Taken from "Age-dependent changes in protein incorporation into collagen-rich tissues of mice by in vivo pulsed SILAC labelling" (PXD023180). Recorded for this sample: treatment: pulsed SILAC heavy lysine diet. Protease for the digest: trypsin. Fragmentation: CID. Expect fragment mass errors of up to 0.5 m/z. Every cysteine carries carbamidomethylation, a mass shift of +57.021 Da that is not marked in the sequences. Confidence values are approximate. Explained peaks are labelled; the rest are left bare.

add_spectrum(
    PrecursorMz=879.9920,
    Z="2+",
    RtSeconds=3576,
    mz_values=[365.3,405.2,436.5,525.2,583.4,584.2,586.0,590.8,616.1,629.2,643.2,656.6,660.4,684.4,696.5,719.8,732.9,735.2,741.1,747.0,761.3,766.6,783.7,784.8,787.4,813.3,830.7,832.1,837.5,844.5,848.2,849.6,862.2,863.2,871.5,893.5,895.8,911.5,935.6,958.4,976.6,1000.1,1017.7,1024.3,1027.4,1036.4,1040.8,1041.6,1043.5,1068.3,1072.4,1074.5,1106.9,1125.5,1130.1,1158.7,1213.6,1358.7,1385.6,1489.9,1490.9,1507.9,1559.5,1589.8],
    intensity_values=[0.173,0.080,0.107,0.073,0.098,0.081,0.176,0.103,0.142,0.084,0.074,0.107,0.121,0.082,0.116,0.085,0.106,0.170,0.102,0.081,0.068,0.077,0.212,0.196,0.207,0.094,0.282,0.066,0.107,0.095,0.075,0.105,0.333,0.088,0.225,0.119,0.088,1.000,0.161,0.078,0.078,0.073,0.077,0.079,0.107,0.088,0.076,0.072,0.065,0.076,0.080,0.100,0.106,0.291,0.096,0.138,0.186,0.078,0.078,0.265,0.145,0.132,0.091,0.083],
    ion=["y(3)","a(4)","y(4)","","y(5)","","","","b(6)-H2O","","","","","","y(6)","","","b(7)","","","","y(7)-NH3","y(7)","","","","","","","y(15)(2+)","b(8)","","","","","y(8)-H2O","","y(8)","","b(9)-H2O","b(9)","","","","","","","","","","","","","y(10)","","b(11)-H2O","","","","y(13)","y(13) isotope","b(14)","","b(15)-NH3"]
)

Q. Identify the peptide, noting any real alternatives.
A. AVVYSNTIQSIM[Oxidation]AIVK[Label:13C(6)]
Posterior probability: 0.99
Next best: none close

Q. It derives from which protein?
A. Guanine nucleotide-binding protein G(i) subunit alpha-2 (Gnai2, P08752), residues 71 to 86.

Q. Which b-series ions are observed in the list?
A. b7, b8, b9 and b14.

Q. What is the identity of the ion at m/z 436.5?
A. m/z: 436.5 | Ion: y(4) | Description: the last 4 residues (AIVK), charge 1+

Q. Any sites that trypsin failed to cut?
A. No missed cleavages.